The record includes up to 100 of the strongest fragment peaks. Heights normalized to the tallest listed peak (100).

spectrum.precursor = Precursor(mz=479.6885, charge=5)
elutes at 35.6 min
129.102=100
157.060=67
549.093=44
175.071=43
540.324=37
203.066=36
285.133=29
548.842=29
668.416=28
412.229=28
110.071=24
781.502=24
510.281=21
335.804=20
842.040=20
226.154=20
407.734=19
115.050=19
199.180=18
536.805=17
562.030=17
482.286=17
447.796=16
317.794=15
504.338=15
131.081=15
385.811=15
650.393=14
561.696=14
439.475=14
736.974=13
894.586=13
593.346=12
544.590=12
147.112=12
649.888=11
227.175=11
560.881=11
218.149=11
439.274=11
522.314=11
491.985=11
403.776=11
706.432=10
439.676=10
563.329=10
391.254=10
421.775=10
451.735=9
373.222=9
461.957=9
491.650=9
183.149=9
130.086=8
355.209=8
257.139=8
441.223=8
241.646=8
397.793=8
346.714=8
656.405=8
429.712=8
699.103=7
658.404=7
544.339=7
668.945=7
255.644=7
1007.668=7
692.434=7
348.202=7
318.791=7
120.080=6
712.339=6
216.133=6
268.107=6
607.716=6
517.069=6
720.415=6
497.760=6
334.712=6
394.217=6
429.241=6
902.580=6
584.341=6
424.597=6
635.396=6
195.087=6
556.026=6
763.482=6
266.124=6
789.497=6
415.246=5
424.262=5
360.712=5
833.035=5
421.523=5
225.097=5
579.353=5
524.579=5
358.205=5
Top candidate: SDPKFHPLHSKIIIIKKGHAK
Certainty: almost certain
Mods: none
Elemental formula: C112H184N32O26
Calculated mass: 2393.4060 Da
Precursor error: +0.1 ppm
Bonds covered: 15 of 20
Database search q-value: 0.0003
Protein: Insulin-like growth factor-binding protein 3 (IGFBP3, P17936)
Position in protein: 161-181
Protein's organism: Homo sapiens
Measured neutral mass: 2393.406 Da
Residues the ladder does not order: S1-D2, F5-H6, P7-L8, H9-K11
Fragment assignments: 147.112 [y1], 218.149 [y2], 355.209 [y3], 412.229 [y4], 540.324 [y5], 668.416 [y6], 334.712 [y6++], 781.502 [y7], 391.254 [y7++], 894.586 [y8], 447.796 [y8++], 1007.668 [y9], 504.338 [y9++], 560.881 [y10++], 736.974 [y13++], 491.650 [y13+++], 842.040 [y15++], 561.696 [y15+++], 656.405 [y17+++], 699.103 [y18+++], 439.274 [y19^5], 203.066 [b2], 712.339 [b6], 129.102 [y1-H2O], 130.086 [y1-NH3], 394.217 [y4-H2O], 833.035 [y15-H2O++], 175.071 [a2], 266.124 [internal GHA], 348.202 [internal HPL], 373.222 [internal PKF], 510.281 [internal PKFH], 563.329 [internal PLHSK], 720.415 [internal PKFHPL], 110.071 [Imm-H], 120.080 [Imm-F], 439.475 [y19^5 isotope], 439.676 [y19^5 2nd isotope], 491.985 [y13+++ isotope], 562.030 [y15+++ isotope]

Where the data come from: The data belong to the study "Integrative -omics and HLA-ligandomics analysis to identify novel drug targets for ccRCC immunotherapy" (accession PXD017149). The origin of the sample is Homo sapiens. Sample details: material: tumor tissue; clinical group: clear cell renal cell carcinoma; extract: HLA class II peptides (Tü39 and L243 immunoprecipitation). Prep note: protease digestion skipped. Spectra were acquired by HCD fragmentation; the instrument was LTQ Orbitrap.